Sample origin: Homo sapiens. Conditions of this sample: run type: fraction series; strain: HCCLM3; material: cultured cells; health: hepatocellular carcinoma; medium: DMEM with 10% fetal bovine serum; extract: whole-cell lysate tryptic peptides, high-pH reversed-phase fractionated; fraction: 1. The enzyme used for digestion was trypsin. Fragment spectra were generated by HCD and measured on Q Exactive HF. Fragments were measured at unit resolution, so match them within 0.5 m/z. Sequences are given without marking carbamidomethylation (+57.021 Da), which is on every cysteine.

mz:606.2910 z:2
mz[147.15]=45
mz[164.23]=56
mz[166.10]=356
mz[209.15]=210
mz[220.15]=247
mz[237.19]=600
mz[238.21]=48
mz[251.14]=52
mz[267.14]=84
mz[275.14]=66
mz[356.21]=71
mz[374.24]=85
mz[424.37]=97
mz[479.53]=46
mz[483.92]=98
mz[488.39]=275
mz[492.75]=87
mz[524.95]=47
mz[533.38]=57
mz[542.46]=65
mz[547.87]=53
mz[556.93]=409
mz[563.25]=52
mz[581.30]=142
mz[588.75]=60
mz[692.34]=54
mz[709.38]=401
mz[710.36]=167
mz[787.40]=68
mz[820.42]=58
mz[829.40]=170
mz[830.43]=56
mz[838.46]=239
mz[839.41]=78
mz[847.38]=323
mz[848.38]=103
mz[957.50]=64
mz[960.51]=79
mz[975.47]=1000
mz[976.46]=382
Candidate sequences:
#1 VHHEPQLSDK with a sodium ion in place of a proton (+21.982 Da) (unlocalised), probability 90%
Protein's organism: Homo sapiens
Interpreted peaks: 147.15: y1, 209.15: a2, 220.15: b2-NH3, 237.19: b2, 267.14: y2-NH3, 356.21: b3-H2O, 374.24: b3, 488.39: y8++, 533.38: b9++, 547.87: y9-H2O++, 556.93: y9++, 692.34: y6-NH3, 709.38: y6, 820.42: y7-H2O, 838.46: y7, 839.41: y7 iso1, 957.50: y8-H2O, 975.47: y8, 976.46: y8 iso1